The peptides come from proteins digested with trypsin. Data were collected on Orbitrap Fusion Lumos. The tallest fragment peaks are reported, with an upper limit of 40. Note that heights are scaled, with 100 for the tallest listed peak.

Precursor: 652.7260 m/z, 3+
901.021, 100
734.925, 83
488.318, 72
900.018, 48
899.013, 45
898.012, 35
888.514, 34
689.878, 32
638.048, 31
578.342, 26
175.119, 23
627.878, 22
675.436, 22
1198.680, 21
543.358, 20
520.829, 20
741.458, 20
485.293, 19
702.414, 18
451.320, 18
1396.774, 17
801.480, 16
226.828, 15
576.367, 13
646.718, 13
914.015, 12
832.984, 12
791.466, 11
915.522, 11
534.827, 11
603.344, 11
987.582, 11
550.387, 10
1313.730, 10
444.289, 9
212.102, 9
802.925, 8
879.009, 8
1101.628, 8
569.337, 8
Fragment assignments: 175.119 y1; 488.318 y4; 603.344 y5; 702.414 y6; 801.480 y7; 888.514 y8; 987.582 y9; 1101.628 y10; 1198.680 y11; 1396.774 y13; 485.293 b6++; 534.827 b7++; 578.342 b8++; 627.878 b9++; 734.925 b11++; 791.466 b12++; 543.358 b2-NH3; 741.458 b4-NH3; 569.337 b8-H2O++; 832.984 b13-H2O++; 646.718 prec-H2O+++; 212.102 int(PN)
Top hit: [TMTpro]-RVPTPNVSVVDLTVR (very high, 99%)
Modifications: a TMTpro tag on the N-terminus | Molecular formula: C80[13C]7H151N23[15N]2O25 | Calculated monoisotopic mass: 1955.1488 Da | Precursor mass error: +3.7 ppm | Share of listed intensity explained: 52% | Measured neutral mass: 1955.156 Da